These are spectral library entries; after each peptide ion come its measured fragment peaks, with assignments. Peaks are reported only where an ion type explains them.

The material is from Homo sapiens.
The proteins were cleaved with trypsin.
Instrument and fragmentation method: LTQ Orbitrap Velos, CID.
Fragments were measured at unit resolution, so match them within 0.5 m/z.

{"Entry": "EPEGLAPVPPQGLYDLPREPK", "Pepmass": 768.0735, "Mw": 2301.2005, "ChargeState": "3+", "data": {"338.16": [23, "b3-H2O"],"395.14": [78, "b4-H2O"],"396.11": [17, "b4-H2O M+1"],"508.31": [127, "b5-H2O"],"579.33": [46, "b6-H2O"],"580.41": [12, "b6-H2O M+1"],"597.33": [21, "b6"],"626.44": [21, "y5"],"707.11": [29, "y12++"],"739.48": [76, "y6"],"740.53": [29, "y6 M+1"],"853.81": [999, "y15++"],"889.28": [479, "y16++"],"945.79": [23, "y17++"],"974.35": [26, "y18++"],"1187.71": [10, "y10"]}}
Certainty: 99%